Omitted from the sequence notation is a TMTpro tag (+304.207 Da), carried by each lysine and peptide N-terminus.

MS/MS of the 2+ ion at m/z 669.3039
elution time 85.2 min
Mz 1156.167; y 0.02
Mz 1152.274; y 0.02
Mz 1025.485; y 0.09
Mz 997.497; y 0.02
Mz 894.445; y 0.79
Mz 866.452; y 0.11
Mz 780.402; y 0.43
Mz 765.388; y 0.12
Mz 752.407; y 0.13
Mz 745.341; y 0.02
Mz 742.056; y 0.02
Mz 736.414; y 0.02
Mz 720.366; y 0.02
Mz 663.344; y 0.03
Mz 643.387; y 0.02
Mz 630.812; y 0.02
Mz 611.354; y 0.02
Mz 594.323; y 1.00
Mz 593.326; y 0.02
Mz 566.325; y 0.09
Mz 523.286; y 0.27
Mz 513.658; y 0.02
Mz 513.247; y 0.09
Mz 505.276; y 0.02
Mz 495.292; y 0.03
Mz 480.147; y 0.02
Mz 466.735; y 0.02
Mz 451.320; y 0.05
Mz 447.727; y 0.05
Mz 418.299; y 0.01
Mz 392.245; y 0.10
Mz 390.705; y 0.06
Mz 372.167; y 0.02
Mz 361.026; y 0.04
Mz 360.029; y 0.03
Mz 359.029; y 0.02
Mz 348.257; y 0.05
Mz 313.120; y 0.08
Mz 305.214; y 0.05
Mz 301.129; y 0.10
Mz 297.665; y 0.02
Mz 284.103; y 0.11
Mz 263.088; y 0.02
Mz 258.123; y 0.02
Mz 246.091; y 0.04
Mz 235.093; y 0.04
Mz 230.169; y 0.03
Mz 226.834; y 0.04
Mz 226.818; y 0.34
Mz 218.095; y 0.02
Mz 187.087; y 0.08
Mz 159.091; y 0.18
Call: SMAWNMMY (prob. 0.99)
Theoretical neutral mass: 1336.5939 Da
Explained intensity: 72%
Bond coverage: 6 of 7
Protein match: Citrate synthase (citZ, Q6MQB4)
Measured neutral mass: 1336.593 Da
Order not shown by the fragments: M7-Y8
Fragment assignments: W immonium = 159.091 | int NM-CO = 218.095 | int MM-CO = 235.093 | int NM = 246.091 | int AW = 258.123 | int MM = 263.088 | int WN = 301.129 | whole tag = 305.214 | y2 = 313.120 | int AWN = 372.167 | b1 = 392.245 | a2 = 495.292 | b2-H2O = 505.276 | b2 = 523.286 | a3 = 566.325 | b3 = 594.323 | a4 = 752.407 | b4 = 780.402 | a5 = 866.452 | b5 = 894.445 | a6 = 997.497 | b6 = 1025.485

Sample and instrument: Peptides were generated by digestion with trypsin. The mass spectrometer used for acquisition was Orbitrap Fusion Lumos.